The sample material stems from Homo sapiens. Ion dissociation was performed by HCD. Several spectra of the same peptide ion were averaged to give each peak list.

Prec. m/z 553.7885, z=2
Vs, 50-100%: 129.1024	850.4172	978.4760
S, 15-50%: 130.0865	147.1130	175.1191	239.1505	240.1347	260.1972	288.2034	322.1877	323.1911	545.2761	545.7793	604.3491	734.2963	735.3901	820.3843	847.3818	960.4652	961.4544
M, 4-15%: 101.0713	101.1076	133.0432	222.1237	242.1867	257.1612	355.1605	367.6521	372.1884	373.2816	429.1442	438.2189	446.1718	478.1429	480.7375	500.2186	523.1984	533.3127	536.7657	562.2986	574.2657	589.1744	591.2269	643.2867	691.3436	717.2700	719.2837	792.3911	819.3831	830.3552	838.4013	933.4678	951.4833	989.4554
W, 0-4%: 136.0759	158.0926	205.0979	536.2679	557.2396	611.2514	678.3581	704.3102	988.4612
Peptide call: KQDMAC[+57.0215]LLK (very strong)
Modifications: carbamidomethylation on C6
Calculated mass: 1105.5624 Da
Explained intensity: 74%
Assigned peaks:
mz,ion
101.0713,Imm-Q
101.1076,a1
129.1024,y1-H2O
130.0865,y1-NH3
133.0432,Imm-C(cam)
147.1130,y1
239.1505,b2-H2O
240.1347,b2-NH3
242.1867,y2-H2O
257.1612,b2
260.1972,y2
355.1605,b3-NH3
367.6521,b6^2
372.1884,b3
373.2816,y3
446.1718,int. QDMA
478.1429,int. DMAC[+57.0215]
480.7375,b8^2
533.3127,y4
545.2761,precursor-NH3^2
545.7793,precursor-NH3^2 M+1
557.2396,b5-NH3
574.2657,b5
604.3491,y5
717.2700,b6-NH3
734.2963,b6
735.3901,y6
819.3831,a7
830.3552,b7-NH3
847.3818,b7
850.4172,y7
960.4652,b8
961.4544,y8-NH3
978.4760,y8